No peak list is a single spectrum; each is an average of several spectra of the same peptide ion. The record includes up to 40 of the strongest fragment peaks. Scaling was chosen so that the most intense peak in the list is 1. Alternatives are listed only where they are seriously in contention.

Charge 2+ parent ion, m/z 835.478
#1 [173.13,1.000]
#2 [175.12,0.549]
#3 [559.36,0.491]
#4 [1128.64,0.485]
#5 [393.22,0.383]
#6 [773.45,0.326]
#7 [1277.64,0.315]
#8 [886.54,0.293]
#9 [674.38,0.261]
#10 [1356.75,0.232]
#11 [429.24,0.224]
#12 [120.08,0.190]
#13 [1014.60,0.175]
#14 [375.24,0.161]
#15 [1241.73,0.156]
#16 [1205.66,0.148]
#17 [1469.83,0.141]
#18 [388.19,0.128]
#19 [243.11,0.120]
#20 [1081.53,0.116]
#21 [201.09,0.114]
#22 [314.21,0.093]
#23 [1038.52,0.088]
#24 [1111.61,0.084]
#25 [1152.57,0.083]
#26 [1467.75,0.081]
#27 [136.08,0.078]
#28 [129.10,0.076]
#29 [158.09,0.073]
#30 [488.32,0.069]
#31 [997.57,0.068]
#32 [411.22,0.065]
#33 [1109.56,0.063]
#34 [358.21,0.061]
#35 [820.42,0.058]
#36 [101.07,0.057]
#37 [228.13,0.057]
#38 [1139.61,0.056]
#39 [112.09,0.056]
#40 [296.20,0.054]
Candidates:
- TVLDINQLVDAISLR | almost certain
Elemental formula: C73H128N20O24 | Theoretical neutral mass: 1668.9410 Da | Share of listed intensity explained: 73% | Cleavages seen: 12 of 14 | From protein: Flagella basal body P-ring formation protein FlgA (flgA, P75933) | Residues the ladder does not order: T1-V2, S13-L14
Matched peaks: y1+ 175.12, y3+ 375.24, y4+ 488.32, y5+ 559.36, y6+ 674.38, y7+ 773.45, y8+ 886.54, y9+ 1014.60, y10+ 1128.64, y11+ 1241.73, y12+ 1356.75, y13+ 1469.83, b3+ 314.21, b4+ 429.24, b10+ 1111.61, y1-NH3+ 158.09, y3-NH3+ 358.21, y9-NH3+ 997.57, b3-H2O+ 296.20, b4-H2O+ 411.22, a2+ 173.13, int(IN) 228.13, int(NQ) 243.11, Q immonium 101.07, R-NH3 immonium 112.09

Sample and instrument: The sample material stems from Escherichia coli. The fragments were produced by HCD.